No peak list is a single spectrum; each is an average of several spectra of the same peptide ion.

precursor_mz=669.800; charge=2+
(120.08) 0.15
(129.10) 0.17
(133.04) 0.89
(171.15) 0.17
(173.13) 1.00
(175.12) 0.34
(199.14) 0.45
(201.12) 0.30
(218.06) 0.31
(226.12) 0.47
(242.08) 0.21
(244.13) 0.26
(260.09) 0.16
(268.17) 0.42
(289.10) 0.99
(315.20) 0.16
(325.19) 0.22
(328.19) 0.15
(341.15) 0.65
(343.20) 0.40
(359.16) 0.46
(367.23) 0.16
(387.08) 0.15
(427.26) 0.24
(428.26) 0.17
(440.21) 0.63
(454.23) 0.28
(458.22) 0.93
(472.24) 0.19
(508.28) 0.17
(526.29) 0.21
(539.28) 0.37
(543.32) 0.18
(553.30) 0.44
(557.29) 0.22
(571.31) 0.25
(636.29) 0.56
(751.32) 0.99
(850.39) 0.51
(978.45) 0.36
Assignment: SLC[+57.0215]GAVN[+0.9840]GWMSR (99%)
PTMs: carbamidomethylation on C3 and deamidation on N7
Formula: C55H87N17O18S2
Backbone bonds with an ion: 6 of 11
Protein: Nitrogen assimilation regulatory protein nac (nac, Q47005)
Protein positions: 245-256
Organism: Escherichia coli
Order not fixed by the main ion series: S1-L2, G4-A5, G8-S11
Peak annotations:
(120.08) 0.15 [?]
(129.10) 0.17 [?]
(133.04) 0.89 [Imm-C(cam)]
(171.15) 0.17 [?]
(173.13) 1.00 [a2]
(175.12) 0.34 [y1]
(199.14) 0.45 [?]
(201.12) 0.30 [b2]
(218.06) 0.31 [?]
(226.12) 0.47 [?]
(242.08) 0.21 [?]
(244.13) 0.26 [?]
(260.09) 0.16 [?]
(268.17) 0.42 [?]
(289.10) 0.99 [internal-C[+57.0215]GA]
(315.20) 0.16 [?]
(325.19) 0.22 [?]
(328.19) 0.15 [?]
(341.15) 0.65 [?]
(343.20) 0.40 [?]
(359.16) 0.46 [?]
(367.23) 0.16 [?]
(387.08) 0.15 [?]
(427.26) 0.24 [?]
(428.26) 0.17 [?]
(440.21) 0.63 [?]
(454.23) 0.28 [?]
(458.22) 0.93 [?]
(472.24) 0.19 [?]
(508.28) 0.17 [?]
(526.29) 0.21 [?]
(539.28) 0.37 [?]
(543.32) 0.18 [?]
(553.30) 0.44 [?]
(557.29) 0.22 [?]
(571.31) 0.25 [?]
(636.29) 0.56 [y5]
(751.32) 0.99 [y6]
(850.39) 0.51 [y7]
(978.45) 0.36 [y9]

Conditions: The sample analysed here came from Escherichia coli. Fragmentation technique: HCD.